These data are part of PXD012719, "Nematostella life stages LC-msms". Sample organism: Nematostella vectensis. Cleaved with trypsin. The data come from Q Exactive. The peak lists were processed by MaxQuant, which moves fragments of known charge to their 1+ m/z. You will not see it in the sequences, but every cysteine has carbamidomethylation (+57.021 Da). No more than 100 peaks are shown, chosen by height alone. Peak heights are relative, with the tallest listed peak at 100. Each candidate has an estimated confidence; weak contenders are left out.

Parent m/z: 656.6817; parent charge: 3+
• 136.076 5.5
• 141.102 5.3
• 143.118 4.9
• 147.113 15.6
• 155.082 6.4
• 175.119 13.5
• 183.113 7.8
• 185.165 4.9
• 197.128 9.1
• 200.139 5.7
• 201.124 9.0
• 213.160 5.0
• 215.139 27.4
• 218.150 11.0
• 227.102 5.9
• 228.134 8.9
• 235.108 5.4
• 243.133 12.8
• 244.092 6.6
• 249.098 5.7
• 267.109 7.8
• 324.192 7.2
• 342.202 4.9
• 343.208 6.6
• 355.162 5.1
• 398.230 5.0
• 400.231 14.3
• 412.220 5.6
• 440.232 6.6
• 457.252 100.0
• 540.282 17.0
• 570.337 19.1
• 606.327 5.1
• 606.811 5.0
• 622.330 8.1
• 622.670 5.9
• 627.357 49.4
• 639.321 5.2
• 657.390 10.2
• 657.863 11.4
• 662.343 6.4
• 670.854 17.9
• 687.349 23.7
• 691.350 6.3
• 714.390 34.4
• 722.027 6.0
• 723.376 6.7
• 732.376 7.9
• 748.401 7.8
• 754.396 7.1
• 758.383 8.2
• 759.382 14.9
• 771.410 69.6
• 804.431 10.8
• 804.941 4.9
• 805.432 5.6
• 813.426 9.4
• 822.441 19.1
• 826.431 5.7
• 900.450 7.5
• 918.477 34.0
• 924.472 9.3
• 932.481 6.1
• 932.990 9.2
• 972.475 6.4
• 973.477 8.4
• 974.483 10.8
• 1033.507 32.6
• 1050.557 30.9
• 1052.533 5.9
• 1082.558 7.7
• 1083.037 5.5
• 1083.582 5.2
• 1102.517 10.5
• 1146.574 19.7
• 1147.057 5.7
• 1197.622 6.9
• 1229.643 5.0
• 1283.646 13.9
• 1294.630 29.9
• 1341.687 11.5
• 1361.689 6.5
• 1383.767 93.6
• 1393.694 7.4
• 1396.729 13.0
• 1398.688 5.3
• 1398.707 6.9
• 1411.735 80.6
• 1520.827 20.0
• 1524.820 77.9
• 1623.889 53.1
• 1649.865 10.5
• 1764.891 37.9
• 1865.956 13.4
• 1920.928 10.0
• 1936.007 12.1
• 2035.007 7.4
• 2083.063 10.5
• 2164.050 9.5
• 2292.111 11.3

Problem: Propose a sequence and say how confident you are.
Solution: INKEHTVLDFGSGLGGPAR
Posterior probability: 99%

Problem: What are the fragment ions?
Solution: 175.12 y1, 343.21 y3, 400.23 y4, 457.25 y5, 570.34 y6, 627.36 y7, 714.39 y8, 771.41 y9, 918.48 y10, 1033.51 y11, 1146.57 y12, 228.13 b2, 622.33 b5, 723.38 b6, 822.44 b7, 1050.56 b9, 1197.62 b10, 1341.69 b12, 1398.71 b13, 813.43 b16 2+, 440.23 y5-NH3, 804.43 b7-H2O, 662.34 b12-H2O 2+, 691.35 b13-NH3 2+, 200.14 a2, 805.43 b7-H2O isotope

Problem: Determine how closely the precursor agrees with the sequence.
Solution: Compared with the calculated m/z (656.6814), the error amounts to +0.4 ppm.

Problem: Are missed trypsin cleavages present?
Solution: 1 missed: after K3.

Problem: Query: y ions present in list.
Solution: y1, y3, y4, y5, y6, y7, y8, y9, y10, y11 and y12.